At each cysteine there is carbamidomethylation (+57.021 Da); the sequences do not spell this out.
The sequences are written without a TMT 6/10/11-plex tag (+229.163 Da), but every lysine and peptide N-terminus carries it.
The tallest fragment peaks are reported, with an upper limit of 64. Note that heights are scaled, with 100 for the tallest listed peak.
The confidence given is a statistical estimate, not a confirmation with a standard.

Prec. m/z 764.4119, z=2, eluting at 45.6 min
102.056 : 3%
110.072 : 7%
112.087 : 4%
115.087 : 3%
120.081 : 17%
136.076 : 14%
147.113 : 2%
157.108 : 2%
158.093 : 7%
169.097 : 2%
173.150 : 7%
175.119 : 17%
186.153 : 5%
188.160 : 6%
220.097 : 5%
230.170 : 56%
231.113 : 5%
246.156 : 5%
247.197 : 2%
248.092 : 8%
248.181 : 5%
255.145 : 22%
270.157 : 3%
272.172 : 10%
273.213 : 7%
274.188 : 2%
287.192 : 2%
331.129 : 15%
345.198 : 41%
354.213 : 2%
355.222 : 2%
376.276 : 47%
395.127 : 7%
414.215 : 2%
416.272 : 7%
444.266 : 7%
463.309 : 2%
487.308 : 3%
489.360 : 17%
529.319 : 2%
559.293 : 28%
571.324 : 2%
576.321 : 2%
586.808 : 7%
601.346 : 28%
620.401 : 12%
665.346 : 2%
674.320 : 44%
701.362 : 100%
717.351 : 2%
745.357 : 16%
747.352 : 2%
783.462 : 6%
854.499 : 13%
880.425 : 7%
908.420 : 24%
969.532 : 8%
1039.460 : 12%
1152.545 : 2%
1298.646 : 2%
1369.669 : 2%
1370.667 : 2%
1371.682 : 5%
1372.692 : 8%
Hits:
* DVDN(deam)AYMIK, probability 99%
Mods: deamidation on N4
Backbone bonds with an ion: 8 of 8
Taxon: Homo sapiens
Observed mass: 1526.809 Da
Residues the ladder does not order: none
Explained peaks: 136.08 immonium Y; 230.17 intact tag; 345.20 b1; 376.28 y1; 416.27 a2; 444.27 b2; 489.36 y2; 559.29 b3; 620.40 y3; 674.32 b4; 745.36 b5; 783.46 y4; 854.50 y5; 880.43 a6; 908.42 b6; 969.53 y6; 1039.46 b7; 1152.55 b8

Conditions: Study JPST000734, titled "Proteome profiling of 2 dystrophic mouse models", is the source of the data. Origin (species): Mus musculus. Sample conditions: strain: C57BL/6 background; material: tibialis anterior muscle; health: mixed: healthy and Duchenne muscular dystrophy models; multiplexed genotypes: wild type, mdx, mdx52 (3 mice each); fraction: IEF fraction 10. The proteins underwent trypsin digestion. Spectra from Q Exactive, fragmentation method HCD.